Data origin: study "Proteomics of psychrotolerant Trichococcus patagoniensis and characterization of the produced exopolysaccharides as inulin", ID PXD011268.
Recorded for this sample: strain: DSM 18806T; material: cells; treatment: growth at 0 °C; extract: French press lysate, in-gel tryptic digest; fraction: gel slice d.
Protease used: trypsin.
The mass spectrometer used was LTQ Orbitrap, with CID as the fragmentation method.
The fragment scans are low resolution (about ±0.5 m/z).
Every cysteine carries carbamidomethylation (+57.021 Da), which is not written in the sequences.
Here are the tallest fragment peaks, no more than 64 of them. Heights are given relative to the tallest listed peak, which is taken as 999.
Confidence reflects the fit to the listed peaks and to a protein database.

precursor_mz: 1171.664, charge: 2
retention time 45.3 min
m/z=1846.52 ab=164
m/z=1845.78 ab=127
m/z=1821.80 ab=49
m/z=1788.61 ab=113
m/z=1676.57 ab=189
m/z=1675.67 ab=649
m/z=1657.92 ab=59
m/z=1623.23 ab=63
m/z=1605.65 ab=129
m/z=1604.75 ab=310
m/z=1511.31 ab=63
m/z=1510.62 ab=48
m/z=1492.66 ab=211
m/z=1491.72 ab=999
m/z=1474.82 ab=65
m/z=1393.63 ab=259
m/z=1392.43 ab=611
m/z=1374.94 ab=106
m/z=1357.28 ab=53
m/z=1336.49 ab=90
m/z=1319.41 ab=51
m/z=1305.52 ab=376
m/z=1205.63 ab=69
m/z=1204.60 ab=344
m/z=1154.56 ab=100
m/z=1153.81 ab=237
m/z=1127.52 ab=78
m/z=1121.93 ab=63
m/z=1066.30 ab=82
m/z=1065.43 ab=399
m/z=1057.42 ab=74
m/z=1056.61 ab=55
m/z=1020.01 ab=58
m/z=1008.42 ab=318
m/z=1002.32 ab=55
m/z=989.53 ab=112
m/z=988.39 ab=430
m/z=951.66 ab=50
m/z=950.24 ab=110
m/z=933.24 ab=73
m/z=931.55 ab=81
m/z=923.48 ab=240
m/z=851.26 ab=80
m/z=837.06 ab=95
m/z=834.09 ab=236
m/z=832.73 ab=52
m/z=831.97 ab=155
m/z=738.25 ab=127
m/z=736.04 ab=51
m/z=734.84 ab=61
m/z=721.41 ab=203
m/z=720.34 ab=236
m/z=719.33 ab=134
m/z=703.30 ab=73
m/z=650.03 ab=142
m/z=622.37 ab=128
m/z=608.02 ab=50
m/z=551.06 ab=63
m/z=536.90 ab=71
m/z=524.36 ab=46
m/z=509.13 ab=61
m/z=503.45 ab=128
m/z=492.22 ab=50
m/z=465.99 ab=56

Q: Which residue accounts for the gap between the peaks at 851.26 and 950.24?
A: The residue mass of valine (V) is 99.07, which matches the gap of 98.98.

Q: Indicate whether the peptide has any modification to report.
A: No.

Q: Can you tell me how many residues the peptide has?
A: Length: 23 residues.

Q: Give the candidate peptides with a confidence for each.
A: VLNGLGIAIVSTSEGVITDKEAR - almost certain, 99%

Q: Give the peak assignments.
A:
y4+	503.45
y6+	719.33
b8-H2O+	720.34
b8+	738.25
b9+	851.26
y18++	923.48
y8+	931.55
b10+	950.24
y9+	988.39
y9+ iso1	989.53
y20++	1008.42
y21-H2O++	1056.61
y21++	1065.43
y22++	1121.93
y11+	1204.60
y11+ iso1	1205.63
y12+	1305.52
b14-H2O+	1336.49
y13+	1392.43
y14+	1491.72
b16+	1510.62
y15+	1604.75
y15+ iso1	1605.65
y16-H2O+	1657.92
y16+	1675.67
y16+ iso1	1676.57
y17+	1788.61
b19-H2O+	1821.80
y18+	1845.78

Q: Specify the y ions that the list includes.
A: y4, y6, y8, y9, y11, y12, y13, y14, y15, y16, y17, y18, y20, y21 and y22.

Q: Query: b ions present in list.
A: b8, b9, b10 and b16.

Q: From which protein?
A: Small ribosomal subunit protein uS8 (rpsH, A0A2T5IPA9), residues 97 to 119.

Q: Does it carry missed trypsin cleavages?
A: It contains 1, located after K20.